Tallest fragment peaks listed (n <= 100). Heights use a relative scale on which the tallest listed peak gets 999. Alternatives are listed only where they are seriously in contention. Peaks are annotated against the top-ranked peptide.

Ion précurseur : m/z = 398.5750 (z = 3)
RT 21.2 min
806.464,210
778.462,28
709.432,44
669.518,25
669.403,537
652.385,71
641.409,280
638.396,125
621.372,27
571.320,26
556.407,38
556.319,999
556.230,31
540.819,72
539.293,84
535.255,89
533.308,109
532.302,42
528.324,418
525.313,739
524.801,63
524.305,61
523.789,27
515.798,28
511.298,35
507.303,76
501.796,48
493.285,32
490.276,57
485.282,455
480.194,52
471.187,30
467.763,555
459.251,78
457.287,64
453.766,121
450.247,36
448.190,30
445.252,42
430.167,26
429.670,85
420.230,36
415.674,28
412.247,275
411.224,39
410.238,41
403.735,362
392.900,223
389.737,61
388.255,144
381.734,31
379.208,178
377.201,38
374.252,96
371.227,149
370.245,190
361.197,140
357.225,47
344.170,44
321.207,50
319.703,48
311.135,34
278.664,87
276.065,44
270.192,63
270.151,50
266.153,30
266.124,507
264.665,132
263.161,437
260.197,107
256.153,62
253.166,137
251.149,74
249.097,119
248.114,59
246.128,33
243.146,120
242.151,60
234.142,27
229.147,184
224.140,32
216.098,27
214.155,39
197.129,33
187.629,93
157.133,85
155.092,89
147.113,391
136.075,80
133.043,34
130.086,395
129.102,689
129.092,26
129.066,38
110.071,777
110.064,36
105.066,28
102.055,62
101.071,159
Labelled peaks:
- 147.113: y1 +K
- 260.197: y2 +L
- 388.255: y3 +Q
- 525.313: y4 +H
- 263.161: y4++
- 638.396: y5 +I
- 319.703: y5++
- 709.432: y6 +A
- 540.819: y9++ +RSQ
- 270.192: b2 +IR
- 357.225: b3 +S
- 485.282: b4 +Q
- 243.146: b4++
- 556.319: b5 +A
- 278.664: b5++
- 669.403: b6 +I
- 806.464: b7 +H
- 403.735: b7++
- 467.763: b8++ +Q
- 524.305: b9++ +L
- 129.102: y1-H2O
- 130.086: y1-NH3
- 370.245: y3-H2O
- 371.227: y3-NH3
- 507.303: y4-H2O
- 621.372: y5-NH3
- 453.766: y8-H2O++
- 532.302: y9-NH3++
- 253.166: b2-NH3
- 234.142: b4-H2O++
- 539.293: b5-NH3
- 270.151: b5-NH3++
- 459.251: b8-NH3++
- 515.798: b9-NH3++
- 457.287: a4
- 528.324: a5
- 641.409: a6
- 392.900: prec-NH3+++
- 214.155: internal QL-CO
- 216.098: internal SQ
- 242.151: internal QL
- 251.149: internal IH
- 266.124: internal HQ
- 379.208: internal IHQ
- 450.247: internal QAIH
- 101.071: immonium Q
- 110.071: immonium H
Candidate: IRSQAIHQLK
P(correct): 99%
Monoisotopic mass: 1192.7040 Da
Cleavages seen: 9 of 9
Species: Homo sapiens
Neutral mass: 1192.703 Da

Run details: Sample from Homo sapiens. Sample details: material: brain; extract: sarkosyl-insoluble fraction; method: label-free LC-MS/MS, Q Exactive Plus. Digestion was done with trypsin. Precursors were fragmented using HCD.